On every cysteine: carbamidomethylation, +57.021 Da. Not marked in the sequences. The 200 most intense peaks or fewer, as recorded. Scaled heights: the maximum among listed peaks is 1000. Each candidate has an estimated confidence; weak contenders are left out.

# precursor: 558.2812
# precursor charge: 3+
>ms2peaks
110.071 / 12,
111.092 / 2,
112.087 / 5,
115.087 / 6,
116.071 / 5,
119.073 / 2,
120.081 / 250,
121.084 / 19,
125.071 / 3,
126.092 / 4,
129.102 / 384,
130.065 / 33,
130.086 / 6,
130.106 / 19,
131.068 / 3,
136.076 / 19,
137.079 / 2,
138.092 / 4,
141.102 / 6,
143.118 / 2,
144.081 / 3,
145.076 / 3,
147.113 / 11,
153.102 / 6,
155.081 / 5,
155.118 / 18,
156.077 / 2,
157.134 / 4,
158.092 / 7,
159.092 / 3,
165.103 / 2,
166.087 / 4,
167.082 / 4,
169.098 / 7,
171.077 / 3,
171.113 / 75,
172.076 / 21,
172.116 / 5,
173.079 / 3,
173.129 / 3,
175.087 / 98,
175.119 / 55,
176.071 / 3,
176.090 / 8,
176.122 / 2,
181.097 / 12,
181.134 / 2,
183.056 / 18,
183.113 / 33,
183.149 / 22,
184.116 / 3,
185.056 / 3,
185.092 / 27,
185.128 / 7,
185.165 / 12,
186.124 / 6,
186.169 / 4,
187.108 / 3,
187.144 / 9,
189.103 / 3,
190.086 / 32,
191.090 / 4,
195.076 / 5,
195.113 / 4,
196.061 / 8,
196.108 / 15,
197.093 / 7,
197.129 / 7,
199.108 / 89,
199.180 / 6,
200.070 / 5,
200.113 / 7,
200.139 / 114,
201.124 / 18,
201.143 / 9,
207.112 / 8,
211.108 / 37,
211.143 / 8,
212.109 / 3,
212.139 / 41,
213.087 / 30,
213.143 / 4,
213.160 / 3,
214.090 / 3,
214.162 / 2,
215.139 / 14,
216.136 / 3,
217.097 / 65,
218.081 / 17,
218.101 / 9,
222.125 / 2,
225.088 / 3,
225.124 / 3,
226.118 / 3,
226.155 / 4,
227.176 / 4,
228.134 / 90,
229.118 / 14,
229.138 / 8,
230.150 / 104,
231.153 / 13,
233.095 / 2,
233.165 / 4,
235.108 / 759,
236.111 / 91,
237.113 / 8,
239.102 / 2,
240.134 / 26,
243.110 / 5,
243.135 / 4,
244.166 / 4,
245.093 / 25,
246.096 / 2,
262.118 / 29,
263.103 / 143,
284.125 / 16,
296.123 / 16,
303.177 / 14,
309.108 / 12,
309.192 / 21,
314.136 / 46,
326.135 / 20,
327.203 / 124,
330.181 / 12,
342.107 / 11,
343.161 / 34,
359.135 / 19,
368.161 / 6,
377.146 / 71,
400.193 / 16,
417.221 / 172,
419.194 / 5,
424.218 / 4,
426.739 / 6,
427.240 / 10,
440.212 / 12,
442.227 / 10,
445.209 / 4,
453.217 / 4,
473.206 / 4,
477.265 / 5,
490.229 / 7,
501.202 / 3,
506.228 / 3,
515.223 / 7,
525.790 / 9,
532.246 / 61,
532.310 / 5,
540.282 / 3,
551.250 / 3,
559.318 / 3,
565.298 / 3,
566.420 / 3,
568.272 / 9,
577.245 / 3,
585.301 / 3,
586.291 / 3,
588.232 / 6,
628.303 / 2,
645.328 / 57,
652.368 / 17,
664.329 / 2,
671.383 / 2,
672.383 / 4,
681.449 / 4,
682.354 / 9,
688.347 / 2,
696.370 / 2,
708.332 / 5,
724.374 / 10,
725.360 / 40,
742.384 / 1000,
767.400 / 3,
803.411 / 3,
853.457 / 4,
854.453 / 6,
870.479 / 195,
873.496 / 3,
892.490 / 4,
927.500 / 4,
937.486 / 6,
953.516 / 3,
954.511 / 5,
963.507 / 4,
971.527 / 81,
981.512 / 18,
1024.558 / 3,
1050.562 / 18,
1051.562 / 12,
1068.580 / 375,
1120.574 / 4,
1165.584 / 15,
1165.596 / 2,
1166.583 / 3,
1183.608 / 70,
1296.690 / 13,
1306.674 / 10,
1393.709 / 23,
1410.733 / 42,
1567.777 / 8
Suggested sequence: DFNLDPTKPLDNQR - near certain, 99%
Molecular formula: C72H113N21O25
Calculated monoisotopic mass: 1671.8216 Da
Intensity explained: 77%
Backbone bonds with an ion: 12 of 13
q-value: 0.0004
Measured neutral mass: 1671.822 Da
Identified fragments: imm(R-NH3) = 112.087 | imm(F) = 120.081 | imm(F) isotope = 121.084 | y1-NH3+ = 158.092 | int PT-CO = 171.113 | int PT-CO isotope = 172.116 | y1+ = 175.119 | y1+ isotope = 176.122 | int PT-H2O = 181.097 | int PL-CO = 183.149 | int DP-CO = 185.092 | int PT = 199.108 | int PT isotope = 200.113 | int NL-CO = 200.139 | int LD-CO = 201.124 | int NL-CO isotope = 201.143 | int PL = 211.143 | int TK-H2O = 212.139 | int DP = 213.087 | int TK-H2O isotope = 213.143 | int DP isotope = 214.090 | int KP = 226.155 | int NL = 228.134 | int LD = 229.118 | int NL isotope = 229.138 | int TK = 230.150 | int TK isotope = 231.153 | a2+ = 235.108 | a2+ isotope = 236.111 | a2+ 2nd isotope = 237.113 | int NQ = 243.110 | b2-H2O+ = 245.093 | b2-H2O+ isotope = 246.096 | int FN = 262.118 | b2+ = 263.103 | int DPT-H2O = 296.123 | y2+ = 303.177 | int PTK-H2O = 309.192 | int DPT = 314.136 | int PTK = 327.203 | int NLD = 343.161 | b3-H2O+ = 359.135 | b3+ = 377.146 | y3-NH3+ = 400.193 | y3+ = 417.221 | y7-H2O++ = 426.739 | int NLDP = 440.212 | int DPTK = 442.227 | b4-NH3+ = 473.206 | y8-H2O++ = 477.265 | b4+ = 490.229 | y4-NH3+ = 515.223 | y9-H2O++ = 525.790 | y4+ = 532.246 | int PLDNQ = 568.272 | b5-NH3+ = 588.232 | y5-NH3+ = 628.303 | y5+ = 645.328 | int PTKPLD = 652.368 | y6-H2O+ = 724.374 | y6-NH3+ = 725.360 | y6+ = 742.384 | y7-NH3+ = 853.457 | y7+ = 870.479 | y8-H2O+ = 953.516 | y8+ = 971.527 | y9-H2O+ = 1050.562 | y9-H2O+ isotope = 1051.562 | y9+ = 1068.580 | y10-H2O+ = 1165.596 | y10+ = 1183.608 | y11+ = 1296.690 | y12-NH3+ = 1393.709 | y12+ = 1410.733

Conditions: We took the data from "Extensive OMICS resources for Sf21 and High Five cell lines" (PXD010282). The study's record names Spodoptera frugiperda and Trichoplusia ni. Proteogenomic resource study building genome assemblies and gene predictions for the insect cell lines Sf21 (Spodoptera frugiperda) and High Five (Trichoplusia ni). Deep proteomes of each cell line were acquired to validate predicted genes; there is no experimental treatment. Experimental condition: strain: Sf21; material: cells; extract: tryptic peptides, high pH reversed-phase prefractionated; method: MaxQuant Andromeda peak list, HCD FTMS. The protein sample was treated with trypsin for digestion. Multiply charged fragments may be listed at their singly charged m/z, since the data were charge-deconvoluted.